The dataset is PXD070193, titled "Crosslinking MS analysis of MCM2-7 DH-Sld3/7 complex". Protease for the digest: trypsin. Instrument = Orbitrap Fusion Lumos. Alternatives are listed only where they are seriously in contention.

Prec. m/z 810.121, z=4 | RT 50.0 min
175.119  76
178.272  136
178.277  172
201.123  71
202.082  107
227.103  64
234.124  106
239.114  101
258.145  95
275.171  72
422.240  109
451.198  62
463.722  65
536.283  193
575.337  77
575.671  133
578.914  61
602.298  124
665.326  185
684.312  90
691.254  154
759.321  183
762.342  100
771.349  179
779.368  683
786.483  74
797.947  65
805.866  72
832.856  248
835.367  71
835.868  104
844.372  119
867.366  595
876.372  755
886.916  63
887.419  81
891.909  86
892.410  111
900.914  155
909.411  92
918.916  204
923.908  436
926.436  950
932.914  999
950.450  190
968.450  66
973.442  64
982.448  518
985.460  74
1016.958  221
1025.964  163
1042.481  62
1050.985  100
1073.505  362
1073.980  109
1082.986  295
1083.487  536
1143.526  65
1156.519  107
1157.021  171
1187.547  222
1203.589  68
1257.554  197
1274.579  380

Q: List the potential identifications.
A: HTM[+15.9949]SM[+15.9949]APDVTREEFSLVSNFFNENFQK [secure]

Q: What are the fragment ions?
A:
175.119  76 n/a
178.272  136 n/a
178.277  172 n/a
201.123  71 int VT
202.082  107 int SN
227.103  64 n/a
234.124  106 n/a
239.114  101 b2
258.145  95 y2-17
275.171  72 y2
422.240  109 y3
451.198  62 n/a
463.722  65 y7^2
536.283  193 y4
575.337  77 n/a
575.671  133 n/a
578.914  61 n/a
602.298  124 n/a
665.326  185 y5
684.312  90 b18^3
691.254  154 b6
759.321  183 b13^2
762.342  100 y6-17
771.349  179 b20^3
779.368  683 y6
786.483  74 n/a
797.947  65 n/a
805.866  72 precursor-17^4
832.856  248 b14^2
835.367  71 n/a
835.868  104 n/a
844.372  119 n/a
867.366  595 b15-18^2
876.372  755 b15^2
886.916  63 n/a
887.419  81 n/a
891.909  86 n/a
892.410  111 n/a
900.914  155 n/a
909.411  92 y7-17
918.916  204 n/a
923.908  436 b16-18^2
926.436  950 y7
932.914  999 b16^2
950.450  190 n/a
968.450  66 n/a
973.442  64 b17-18^2
982.448  518 b17^2
985.460  74 n/a
1016.958  221 b18-18^2
1025.964  163 b18^2
1042.481  62 n/a
1050.985  100 n/a
1073.505  362 y8
1073.980  109 b19-18^2
1082.986  295 b19^2
1083.487  536 b19^2 13C
1143.526  65 n/a
1156.519  107 b20^2
1157.021  171 b20^2 13C
1187.547  222 y9
1203.589  68 n/a
1257.554  197 y10-17
1274.579  380 y10

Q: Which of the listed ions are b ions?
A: b2, b6, b13, b14, b15, b16, b17, b18, b19 and b20.

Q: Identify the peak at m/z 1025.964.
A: m/z 1025.964 is b18^2: the first 18 residues (HTMSMAPDVTREEFSLVS), charge 2+.

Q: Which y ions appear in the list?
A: y2, y3, y4, y5, y6, y7, y8, y9 and y10.